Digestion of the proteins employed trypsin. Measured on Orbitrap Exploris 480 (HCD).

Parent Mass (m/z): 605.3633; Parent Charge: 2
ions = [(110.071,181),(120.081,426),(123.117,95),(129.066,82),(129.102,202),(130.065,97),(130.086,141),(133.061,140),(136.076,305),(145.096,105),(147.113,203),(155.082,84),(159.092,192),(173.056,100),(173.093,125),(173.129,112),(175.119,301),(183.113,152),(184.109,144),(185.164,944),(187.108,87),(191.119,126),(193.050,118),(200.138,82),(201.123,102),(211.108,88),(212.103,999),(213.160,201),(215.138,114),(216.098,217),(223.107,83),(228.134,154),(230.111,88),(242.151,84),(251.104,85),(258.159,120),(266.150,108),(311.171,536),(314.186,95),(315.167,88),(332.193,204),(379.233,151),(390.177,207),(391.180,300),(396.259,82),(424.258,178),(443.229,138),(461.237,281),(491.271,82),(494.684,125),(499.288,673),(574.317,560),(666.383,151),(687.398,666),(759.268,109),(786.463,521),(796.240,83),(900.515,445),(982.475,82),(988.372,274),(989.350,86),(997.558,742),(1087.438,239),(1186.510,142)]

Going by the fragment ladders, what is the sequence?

The precursor at m/z 605.3633, charge 2+, has a neutral mass of 1208.712 Da.

y series | from C-terminus | start H2O + H+ (19.018):
y1 147.113: +128.095 = K
y3 332.193: +185.080 = a mass that would fit A + N, or G + Q
y4 461.237: +129.044 = E
y5 574.317: +113.080 = L/I
y6 687.398: +113.081 = L/I
y7 786.463: +99.065 = V
y8 900.515: +114.052 = N
y9 997.558: +97.043 = P
Taking the last y ion from MH+ leaves 212.16 = a mass that would fit L/I + V

From a start of one proton (1.007), the b ions read from the N-terminal end:
b2 213.160: +212.153 = a mass that would fit L/I + V
b4 424.258: +211.098 = a mass that would fit N + P

Combined: <gap 212.153>PNVLLE<gap 185.080>K. These steps give only the mass of each gap. L is written for L/I.

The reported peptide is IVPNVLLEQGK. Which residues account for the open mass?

IV accounts for the 212.153 gap (calc. 212.152).
QG accounts for the 185.080 gap (calc. 185.080).
The whole peptide comes to 1208.713 Da, against 1208.712 measured.

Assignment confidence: 99%
Fragment annotation:
  129.10 y1-H2O
  130.09 y1-NH3
  147.11 y1
  184.11 int. PN-CO
  185.16 a2
  187.11 y2-NH3
  212.10 int. PN
  213.16 b2
  311.17 int. VPN
  315.17 y3-NH3
  332.19 y3
  396.26 a4
  424.26 b4
  443.23 y4-H2O
  461.24 y4
  499.29 y9^2
  574.32 y5
  666.38 int. PNVLLE
  687.40 y6
  786.46 y7
  900.52 y8
  997.56 y9